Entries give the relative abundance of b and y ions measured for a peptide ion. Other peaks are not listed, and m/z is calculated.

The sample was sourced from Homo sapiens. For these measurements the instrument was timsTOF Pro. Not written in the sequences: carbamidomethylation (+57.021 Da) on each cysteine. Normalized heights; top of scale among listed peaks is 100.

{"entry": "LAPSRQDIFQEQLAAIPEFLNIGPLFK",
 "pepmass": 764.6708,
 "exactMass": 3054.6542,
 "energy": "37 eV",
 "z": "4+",
 "MZ": [294.1812, 369.2133, 407.2653, 441.2456, 504.3181, 561.3395, 578.8091, 637.8608, 643.3304, 653.3729, 674.4236, 707.3597, 763.9017, 765.4399, 768.3999, 788.4665, 799.4203, 834.9388, 881.4839, 886.0113, 891.4809, 901.5505, 1028.5524, 1048.6190, 1156.6110, 1177.6616, 1274.7144, 1276.6790, 1285.6536],
 "rel": [60, 67, 41, 72, 29, 97, 100, 88, 75, 26, 56, 51, 75, 20, 47, 59, 41, 54, 66, 71, 53, 72, 17, 23, 41, 26, 67, 76, 45],
 "annotation": ["y2", "b4", "y3", "b8++", "y4", "y5", "b10++", "y11++", "b11++", "b6", "y6", "b12++", "b13++", "y14++", "b7", "y7", "b14++", "b15++", "b8", "y16++", "b16++", "y8", "b9", "y9", "b10", "y10", "y11", "b23++", "b11"]}

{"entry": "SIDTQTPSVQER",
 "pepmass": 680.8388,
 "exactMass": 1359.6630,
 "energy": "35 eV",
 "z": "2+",
 "MZ": [417.1980, 432.2201, 545.2566, 618.3206, 646.3043, 715.3734, 816.4210, 944.4796, 1045.5272, 1160.5542],
 "rel": [37, 49, 23, 43, 48, 100, 93, 32, 31, 30],
 "annotation": ["b4", "y3", "b5", "y5", "b6", "y6", "y7", "y8", "y9", "y10"]}

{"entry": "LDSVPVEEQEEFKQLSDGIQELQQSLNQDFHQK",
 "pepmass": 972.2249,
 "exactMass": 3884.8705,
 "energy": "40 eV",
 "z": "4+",
 "MZ": [229.1183, 316.1503, 412.2303, 415.2187, 558.7753, 559.2987, 674.3256, 802.3842, 869.4251, 916.4272, 956.9792, 1029.5112, 1114.5508, 1116.5432, 1126.5262, 1136.5526, 1178.5801, 1244.6018, 1255.5688, 1372.6604, 1485.7445],
 "rel": [63, 39, 50, 61, 100, 42, 85, 40, 91, 35, 29, 42, 7, 48, 70, 85, 36, 24, 18, 35, 69],
 "annotation": ["b2", "b3", "y3", "b4", "y9++", "y4", "y5", "y6", "b8", "y7", "y16++", "y8", "y19++", "y9", "b10", "b20++", "y20++", "y10", "b11", "y11", "y12"]}

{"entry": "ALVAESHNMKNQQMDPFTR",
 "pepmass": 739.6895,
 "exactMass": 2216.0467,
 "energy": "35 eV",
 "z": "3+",
 "MZ": [284.1969, 355.2340, 423.2350, 484.2766, 520.2878, 568.7613, 598.2980, 632.8088, 635.3148, 662.3273, 708.3675, 726.3566, 766.3552, 822.4105, 823.8799, 849.3903, 867.3959, 894.4138, 931.9172, 953.4509, 967.4358, 1016.9700, 1022.4724, 1136.5154],
 "rel": [100, 57, 62, 30, 56, 46, 61, 49, 12, 65, 36, 53, 40, 47, 76, 60, 58, 19, 62, 39, 97, 56, 54, 12],
 "annotation": ["b3", "b4", "y3", "b5", "y4", "y9++", "b11++", "y10++", "y5", "b12++", "b7", "b13++", "y6", "b8", "y13++", "b15++", "y14++", "y7", "y15++", "b9", "y16++", "y17++", "y8", "y9"]}

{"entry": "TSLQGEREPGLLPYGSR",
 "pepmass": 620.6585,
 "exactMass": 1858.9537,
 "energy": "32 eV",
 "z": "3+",
 "MZ": [290.1479, 346.6899, 482.2358, 579.2885, 687.3622, 715.8730, 772.3948, 779.9023, 879.9603, 959.5309, 1055.5116, 1088.5735, 1168.5957],
 "rel": [96, 74, 66, 100, 94, 43, 75, 84, 52, 45, 53, 17, 18],
 "annotation": ["y5++", "y6++", "y4", "y5", "y12++", "y13++", "b7", "y14++", "y16++", "y9", "b10", "y10", "b11"]}